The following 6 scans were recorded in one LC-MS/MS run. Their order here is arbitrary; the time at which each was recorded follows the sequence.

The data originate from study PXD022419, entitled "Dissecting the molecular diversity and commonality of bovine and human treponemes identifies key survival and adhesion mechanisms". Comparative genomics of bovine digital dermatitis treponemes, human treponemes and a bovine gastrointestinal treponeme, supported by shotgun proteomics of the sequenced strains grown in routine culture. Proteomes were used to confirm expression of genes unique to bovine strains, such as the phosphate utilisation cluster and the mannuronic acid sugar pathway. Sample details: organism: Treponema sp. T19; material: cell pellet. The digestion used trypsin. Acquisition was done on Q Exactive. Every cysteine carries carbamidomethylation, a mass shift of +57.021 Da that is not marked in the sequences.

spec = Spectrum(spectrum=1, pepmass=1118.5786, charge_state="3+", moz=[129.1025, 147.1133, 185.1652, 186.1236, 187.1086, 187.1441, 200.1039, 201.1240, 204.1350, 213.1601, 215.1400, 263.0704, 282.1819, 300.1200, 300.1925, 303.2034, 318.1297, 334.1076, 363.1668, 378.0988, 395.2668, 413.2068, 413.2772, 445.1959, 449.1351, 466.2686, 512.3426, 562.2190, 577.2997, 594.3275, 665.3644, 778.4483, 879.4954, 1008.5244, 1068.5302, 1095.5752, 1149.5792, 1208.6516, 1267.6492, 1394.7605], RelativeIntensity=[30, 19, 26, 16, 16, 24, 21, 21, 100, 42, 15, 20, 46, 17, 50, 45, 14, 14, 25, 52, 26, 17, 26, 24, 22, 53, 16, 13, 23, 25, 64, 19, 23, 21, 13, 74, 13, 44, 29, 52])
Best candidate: LVSLVNNEESVTIDDM[Oxidation]ALSVISETIAQYVGK
Assignment confidence: confident
Matched peaks: y1-18 = 129.10 | y1 = 147.11 | a2 = 185.17 | y2-18 = 186.12 | y2-17 = 187.11 | int(TI-28) = 187.14 | int(AQ) = 200.10 | int(SL) = 201.12 | y2 = 204.14 | b2 = 213.16 | int(TI) = 215.14 | int(DM[Oxidation]) = 263.07 | b3-18 = 282.18 | int(SET-18) = 300.12 | b3 = 300.19 | y3 = 303.20 | int(SET) = 318.13 | int(DM[Oxidation]A) = 334.11 | int(AQY) = 363.17 | int(DDM[Oxidation]) = 378.10 | b4-18 = 395.27 | b4 = 413.28 | int(EESV) = 445.20 | int(DDM[Oxidation]A) = 449.14 | y4 = 466.27 | b5 = 512.34 | y5-17 = 577.30 | y5 = 594.33 | y6 = 665.36 | y7 = 778.45 | y8 = 879.50 | b10-17 = 1068.53 | y10 = 1095.58 | y11 = 1208.65 | b12-18 = 1267.65 | y13 = 1394.76
Elution time: 98.9 minutes

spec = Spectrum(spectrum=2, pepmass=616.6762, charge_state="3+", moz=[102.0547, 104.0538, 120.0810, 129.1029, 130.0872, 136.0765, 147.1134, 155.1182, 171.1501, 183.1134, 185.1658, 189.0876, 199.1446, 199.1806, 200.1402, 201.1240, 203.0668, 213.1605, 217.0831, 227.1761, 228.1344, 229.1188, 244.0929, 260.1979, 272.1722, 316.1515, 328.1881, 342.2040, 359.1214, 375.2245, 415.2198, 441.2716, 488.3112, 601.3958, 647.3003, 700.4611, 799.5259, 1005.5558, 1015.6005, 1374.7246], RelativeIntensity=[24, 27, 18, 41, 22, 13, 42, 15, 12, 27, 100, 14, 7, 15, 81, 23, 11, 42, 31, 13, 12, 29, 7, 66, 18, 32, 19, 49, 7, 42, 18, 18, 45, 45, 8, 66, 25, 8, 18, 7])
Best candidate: VIDSSSMLSEVVLLDLK
Assignment confidence: confident
Matched peaks: immonium E = 102.05 | immonium M = 104.05 | y1-18 = 129.10 | y1-17 = 130.09 | y1 = 147.11 | int(VV-28) = 171.15 | int(LS-18) = 183.11 | a2 = 185.17 | int(SE-28) = 189.09 | int(VV) = 199.14 | int(LL-28) = 199.18 | int(LS) = 201.12 | int(DS) = 203.07 | b2 = 213.16 | int(SE) = 217.08 | int(LL) = 227.18 | int(ID) = 229.12 | y2 = 260.20 | int(IDS) = 316.15 | b3 = 328.19 | int(LLD) = 342.20 | y3 = 375.22 | b4 = 415.22 | int(EVVL) = 441.27 | y4 = 488.31 | y5 = 601.40 | y6 = 700.46 | y7 = 799.53 | y9 = 1015.60
Elution time: 92.8 minutes

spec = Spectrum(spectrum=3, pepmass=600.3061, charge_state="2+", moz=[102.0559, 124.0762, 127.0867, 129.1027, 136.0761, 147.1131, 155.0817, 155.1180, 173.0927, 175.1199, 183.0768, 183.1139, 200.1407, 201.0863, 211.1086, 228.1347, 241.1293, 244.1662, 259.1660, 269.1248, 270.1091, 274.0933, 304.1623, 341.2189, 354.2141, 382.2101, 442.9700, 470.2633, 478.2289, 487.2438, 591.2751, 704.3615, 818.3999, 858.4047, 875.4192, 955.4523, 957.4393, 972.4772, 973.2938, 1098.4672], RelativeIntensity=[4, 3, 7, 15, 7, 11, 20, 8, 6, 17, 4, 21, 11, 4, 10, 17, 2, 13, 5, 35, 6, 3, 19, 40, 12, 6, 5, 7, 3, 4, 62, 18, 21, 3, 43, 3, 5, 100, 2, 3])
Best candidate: INPGNIGTEER
Assignment confidence: confident
Matched peaks: immonium E = 102.06 | int(PG-28) = 127.09 | int(PG) = 155.08 | y1 = 175.12 | a2 = 200.14 | b2-17 = 211.11 | b2 = 228.13 | int(NPG) = 269.12 | y2 = 304.16 | a4 = 354.21 | b4 = 382.21 | y9-17(2+) = 478.23 | y5 = 591.28 | y6 = 704.36 | y7 = 818.40 | y8-17 = 858.40 | y8 = 875.42 | y9-17 = 955.45 | y9 = 972.48
Elution time: 30.0 minutes

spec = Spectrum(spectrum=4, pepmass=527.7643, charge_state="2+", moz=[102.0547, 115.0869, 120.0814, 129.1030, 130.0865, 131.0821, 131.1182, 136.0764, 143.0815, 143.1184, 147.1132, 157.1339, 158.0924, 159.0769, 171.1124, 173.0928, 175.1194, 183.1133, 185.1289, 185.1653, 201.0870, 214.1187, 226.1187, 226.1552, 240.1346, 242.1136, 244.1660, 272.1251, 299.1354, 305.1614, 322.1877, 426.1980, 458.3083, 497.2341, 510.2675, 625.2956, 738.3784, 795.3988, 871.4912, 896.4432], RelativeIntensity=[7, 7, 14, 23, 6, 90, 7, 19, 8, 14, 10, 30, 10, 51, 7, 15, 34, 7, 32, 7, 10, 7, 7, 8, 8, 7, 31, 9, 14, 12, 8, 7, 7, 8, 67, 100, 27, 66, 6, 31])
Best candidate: SATGIDSTFR
Assignment confidence: confident
Matched peaks: immonium F = 120.08 | a2 = 131.08 | int(GI-28) = 143.12 | y1-17 = 158.09 | b2 = 159.08 | int(GI) = 171.11 | int(AT) = 173.09 | y1 = 175.12 | b3-18 = 242.11 | b4-18 = 299.14 | y2-17 = 305.16 | y2 = 322.19 | y4 = 510.27 | y5 = 625.30 | y6 = 738.38 | y7 = 795.40 | y8 = 896.44
Elution time: 34.5 minutes

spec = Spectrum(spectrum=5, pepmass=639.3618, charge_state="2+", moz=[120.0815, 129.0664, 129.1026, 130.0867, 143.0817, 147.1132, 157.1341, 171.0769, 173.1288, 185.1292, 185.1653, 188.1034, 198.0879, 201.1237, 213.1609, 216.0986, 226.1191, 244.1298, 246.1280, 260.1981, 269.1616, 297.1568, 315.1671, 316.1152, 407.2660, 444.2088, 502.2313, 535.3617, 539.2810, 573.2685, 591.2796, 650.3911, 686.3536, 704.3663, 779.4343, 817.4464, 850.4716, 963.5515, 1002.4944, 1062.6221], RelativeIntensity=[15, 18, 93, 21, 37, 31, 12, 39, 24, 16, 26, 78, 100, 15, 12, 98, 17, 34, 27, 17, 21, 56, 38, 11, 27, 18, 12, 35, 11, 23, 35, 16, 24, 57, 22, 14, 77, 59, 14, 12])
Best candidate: NTVIAEDKFLK
Assignment confidence: confident
Matched peaks: immonium F = 120.08 | y1-18 = 129.10 | y1-17 = 130.09 | y1 = 147.11 | int(IA-28) = 157.13 | int(TV-28) = 173.13 | int(IA) = 185.13 | int(VI-28) = 185.17 | a2 = 188.10 | b2-18 = 198.09 | int(TV) = 201.12 | int(VI) = 213.16 | b2 = 216.10 | int(DK) = 244.13 | y2 = 260.20 | b3-18 = 297.16 | b3 = 315.17 | int(AED) = 316.12 | y3 = 407.27 | int(AEDK) = 444.21 | y4 = 535.36 | y5 = 650.39 | y6 = 779.43 | y7 = 850.47 | y8 = 963.55 | y9 = 1062.62
Elution time: 38.7 minutes

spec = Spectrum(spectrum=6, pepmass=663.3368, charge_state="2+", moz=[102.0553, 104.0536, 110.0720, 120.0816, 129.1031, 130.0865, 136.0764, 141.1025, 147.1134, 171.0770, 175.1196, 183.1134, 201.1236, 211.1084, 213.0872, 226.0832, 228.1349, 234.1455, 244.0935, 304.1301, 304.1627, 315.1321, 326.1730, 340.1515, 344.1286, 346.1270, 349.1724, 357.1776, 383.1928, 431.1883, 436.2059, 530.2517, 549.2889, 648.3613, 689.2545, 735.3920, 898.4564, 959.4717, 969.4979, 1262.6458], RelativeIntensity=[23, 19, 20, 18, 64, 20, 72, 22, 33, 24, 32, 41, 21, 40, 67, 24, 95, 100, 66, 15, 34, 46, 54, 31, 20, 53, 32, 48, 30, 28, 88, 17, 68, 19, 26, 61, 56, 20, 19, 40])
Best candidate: INEAYSVLSDSK
Assignment confidence: confident
Matched peaks: immonium E = 102.06 | y1-18 = 129.10 | y1-17 = 130.09 | immonium Y = 136.08 | y1 = 147.11 | int(LS-18) = 183.11 | int(LS) = 201.12 | b2-17 = 211.11 | int(NE-18) = 226.08 | b2 = 228.13 | y2 = 234.15 | int(NE) = 244.09 | int(NEA) = 315.13 | b3-17 = 340.15 | y3 = 349.17 | b3 = 357.18 | y4 = 436.21 | y5 = 549.29 | y6 = 648.36 | y7 = 735.39 | y8 = 898.46 | y9 = 969.50
Elution time: 42.1 minutes